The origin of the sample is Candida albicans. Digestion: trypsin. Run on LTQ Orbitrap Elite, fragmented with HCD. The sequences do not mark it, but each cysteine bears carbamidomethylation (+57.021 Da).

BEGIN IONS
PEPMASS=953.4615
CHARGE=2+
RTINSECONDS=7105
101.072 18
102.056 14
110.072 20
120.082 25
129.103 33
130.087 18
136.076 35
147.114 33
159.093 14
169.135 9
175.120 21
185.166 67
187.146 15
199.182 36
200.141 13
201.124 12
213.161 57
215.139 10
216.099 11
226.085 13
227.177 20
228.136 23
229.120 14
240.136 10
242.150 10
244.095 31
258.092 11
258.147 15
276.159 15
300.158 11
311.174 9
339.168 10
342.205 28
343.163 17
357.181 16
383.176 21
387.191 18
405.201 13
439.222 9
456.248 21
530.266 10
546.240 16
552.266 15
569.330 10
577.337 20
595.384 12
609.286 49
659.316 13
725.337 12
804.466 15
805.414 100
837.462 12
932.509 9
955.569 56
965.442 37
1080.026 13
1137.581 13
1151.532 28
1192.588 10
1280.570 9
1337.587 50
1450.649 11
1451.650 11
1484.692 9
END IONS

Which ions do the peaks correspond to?
102.056 [Imm-E], 120.082 [Imm-F], 129.103 [y1-H2O], 130.087 [y1-NH3], 147.114 [y1], 159.093 [Imm-W], 185.166 [a2], 200.141 [internal-NL-CO], 201.124 [internal-VE-CO], 213.161 [b2], 216.099 [internal-EN-CO], 226.085 [internal-EN-H2O], 228.136 [internal-NL], 229.120 [internal-VE], 244.095 [internal-EN], 258.092 [internal-CP], 258.147 [y2-H2O], 276.159 [y2], 300.158 [internal-LGE], 339.168 [internal-ENL-H2O], 342.205 [b3], 343.163 [internal-VEN], 357.181 [internal-ENL], 387.191 [y3-H2O], 405.201 [y3], 439.222 [b4-NH3], 456.248 [b4], 530.266 [internal-PVGFE], 552.266 [y4], 569.330 [b5], 609.286 [y5], 805.414 [y7], 965.442 [y8], 1151.532 [y9], 1280.570 [y10], 1337.587 [y11], 1484.692 [b13-NH3]

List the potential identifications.
1) LVENLGEWCPVGFEEK (99%)

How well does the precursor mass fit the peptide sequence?
Calculated m/z 953.4562 implies an error of +5.6 ppm.